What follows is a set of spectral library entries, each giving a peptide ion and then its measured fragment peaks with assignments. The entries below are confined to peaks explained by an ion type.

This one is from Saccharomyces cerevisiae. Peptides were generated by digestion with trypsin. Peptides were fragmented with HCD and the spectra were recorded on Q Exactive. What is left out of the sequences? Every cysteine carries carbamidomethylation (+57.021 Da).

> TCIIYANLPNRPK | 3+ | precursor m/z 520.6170
• 129.1021 21 [y1-H2O]
• 130.0859 6 [y1-NH3]
• 136.0754 51 [Y immonium]
• 147.1125 10 [y1]
• 199.1799 21 [internal II-CO]
• 207.1124 41 [internal YA-CO]
• 227.1752 13 [internal II]
• 234.0900 7 [a2]
• 235.1072 19 [internal YA]
• 244.1649 7 [y2]
• 246.1265 12 [internal CI-CO]
• 249.1586 9 [internal IY-CO]
• 262.0849 26 [b2]
• 274.1211 8 [internal CI]
• 277.1538 7 [internal IY]
• 306.1848 11 [y5^2]
• 349.1499 9 [internal YAN]
• 368.2040 12 [internal PNR]
• 375.1686 13 [b3]
• 387.2043 7 [internal CII]
• 390.2380 4 [internal IIY]
• 455.2655 4 [y8^2]
• 462.2339 4 [internal IYAN]
• 488.2525 8 [b4]
• 514.3091 5 [y4]
• 536.7972 7 [y9^2]
• 537.2975 7 [y9^2 isotope]
• 593.3408 6 [y10^2]
• 594.3365 9 [y5-NH3]
• 611.3608 100 [y5]
• 651.3138 5 [b5]
• 724.4442 6 [y6]
• 838.4872 16 [y7]
• 892.4952 4 [y8-NH3]
• 909.5257 15 [y8]
• 1055.5621 5 [y9-NH3]
• 1072.5895 20 [y9]
Confidence in the match: 0.99